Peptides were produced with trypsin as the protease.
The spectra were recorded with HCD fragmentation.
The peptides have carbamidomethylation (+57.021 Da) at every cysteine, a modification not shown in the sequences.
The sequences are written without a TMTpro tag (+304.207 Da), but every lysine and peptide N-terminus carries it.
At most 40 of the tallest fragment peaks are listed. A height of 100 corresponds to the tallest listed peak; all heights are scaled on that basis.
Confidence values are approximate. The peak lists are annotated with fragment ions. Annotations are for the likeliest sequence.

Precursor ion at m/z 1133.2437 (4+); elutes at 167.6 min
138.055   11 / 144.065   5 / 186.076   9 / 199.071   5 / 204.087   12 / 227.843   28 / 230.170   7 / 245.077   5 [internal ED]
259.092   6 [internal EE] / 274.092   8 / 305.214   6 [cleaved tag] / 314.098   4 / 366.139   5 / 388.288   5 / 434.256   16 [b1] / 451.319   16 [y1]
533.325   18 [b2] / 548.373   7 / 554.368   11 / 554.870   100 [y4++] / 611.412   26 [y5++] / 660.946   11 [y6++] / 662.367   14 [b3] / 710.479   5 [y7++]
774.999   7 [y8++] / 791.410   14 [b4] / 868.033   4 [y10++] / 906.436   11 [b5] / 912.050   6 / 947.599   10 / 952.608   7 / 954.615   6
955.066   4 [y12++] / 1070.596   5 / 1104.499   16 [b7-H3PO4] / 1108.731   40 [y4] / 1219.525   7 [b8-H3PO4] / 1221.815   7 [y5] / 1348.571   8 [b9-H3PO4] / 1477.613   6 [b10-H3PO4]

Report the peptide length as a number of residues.
Residue count: 30.

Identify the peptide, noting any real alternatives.
EVEEDS(ph)EDEEM(ox)S(ph)EDEEDDSSGEEVVIPQKK
ID confidence: probable, 85%
Competing matches: EVEEDS(ph)EDEEM(ox)SEDEEDDSS(ph)GEEVVIPQKK (outside chance, 5%); EVEEDS(ph)EDEEM(ox)SEDEEDDS(ph)SGEEVVIPQKK (outside chance, 5%)
The fragments leave the site open.

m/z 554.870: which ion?
Peak at m/z 554.870, assigned y4++: the last 4 residues (PQKK), charge 2+.

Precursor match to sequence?
The calculated m/z is 1133.2431, so the error is +0.5 ppm.

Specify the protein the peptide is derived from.
Nucleolin (NCL, P19338), residues 23 to 52.